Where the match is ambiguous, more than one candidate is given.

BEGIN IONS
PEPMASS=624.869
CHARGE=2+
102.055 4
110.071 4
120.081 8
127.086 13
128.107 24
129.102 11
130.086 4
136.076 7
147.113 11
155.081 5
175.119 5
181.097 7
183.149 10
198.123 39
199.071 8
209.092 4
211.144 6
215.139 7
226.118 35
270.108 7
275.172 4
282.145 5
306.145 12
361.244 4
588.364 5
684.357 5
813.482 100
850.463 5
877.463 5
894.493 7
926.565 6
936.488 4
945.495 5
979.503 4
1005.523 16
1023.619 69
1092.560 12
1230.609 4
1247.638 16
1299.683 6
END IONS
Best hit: [Delta:H(2)C(2)]-QAPLPQSAGLLK - more likely than not
Precursor neutral mass: 1247.723 Da
Peak identities: 127.086 = a1; 129.102 = y1-H2O; 130.086 = y1-NH3; 147.113 = y1; 155.081 = b1; 183.149 = internal PL-CO; 198.123 = a2; 209.092 = b2-NH3; 211.144 = internal PL; 226.118 = b2; 306.145 = b3-NH3; 813.482 = y8; 926.565 = y9; 1023.619 = y10

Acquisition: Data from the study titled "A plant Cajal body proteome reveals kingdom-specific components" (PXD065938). The analysed material came from Nicotiana benthamiana. Recorded for this sample: material: leaf nuclear fractions and isolated Cajal bodies; extract: fluorescence-activated sorted nuclei and particles, crosslink reversed; method: label-free, Orbitrap Exploris 480, top20 HCD; pooled peak list. The peptides come from proteins digested with trypsin. The peak lists were processed by MaxQuant, which moves fragments of known charge to their 1+ m/z.